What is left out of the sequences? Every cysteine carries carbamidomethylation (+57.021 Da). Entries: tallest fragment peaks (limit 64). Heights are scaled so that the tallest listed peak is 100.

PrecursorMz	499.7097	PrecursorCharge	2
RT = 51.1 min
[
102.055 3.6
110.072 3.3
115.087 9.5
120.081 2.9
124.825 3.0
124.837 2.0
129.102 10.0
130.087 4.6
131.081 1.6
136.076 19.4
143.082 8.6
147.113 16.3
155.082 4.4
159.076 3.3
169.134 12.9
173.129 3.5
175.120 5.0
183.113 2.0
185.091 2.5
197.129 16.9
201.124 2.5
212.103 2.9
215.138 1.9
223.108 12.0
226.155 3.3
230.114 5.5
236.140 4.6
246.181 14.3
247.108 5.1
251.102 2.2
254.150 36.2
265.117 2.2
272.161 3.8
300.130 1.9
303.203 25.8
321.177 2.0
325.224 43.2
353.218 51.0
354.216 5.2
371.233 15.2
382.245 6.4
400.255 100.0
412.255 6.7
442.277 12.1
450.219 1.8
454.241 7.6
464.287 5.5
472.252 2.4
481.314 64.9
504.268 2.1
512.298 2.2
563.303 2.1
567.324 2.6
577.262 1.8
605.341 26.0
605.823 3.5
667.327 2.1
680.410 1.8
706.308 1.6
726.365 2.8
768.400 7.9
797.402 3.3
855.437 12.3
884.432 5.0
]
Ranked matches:
1. EYEDWEK, about even, 50%
Neutral mass: 997.405 Da
Annotation:
m/z 102.06: a1
m/z 129.10: y1-H2O
m/z 130.09: y1-NH3
m/z 136.08: imm(Y)
m/z 147.11: y1
m/z 265.12: a2
m/z 577.26: y4
m/z 706.31: y5

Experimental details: Digestion enzyme: trypsin. The technique used to fragment the peptides was HCD.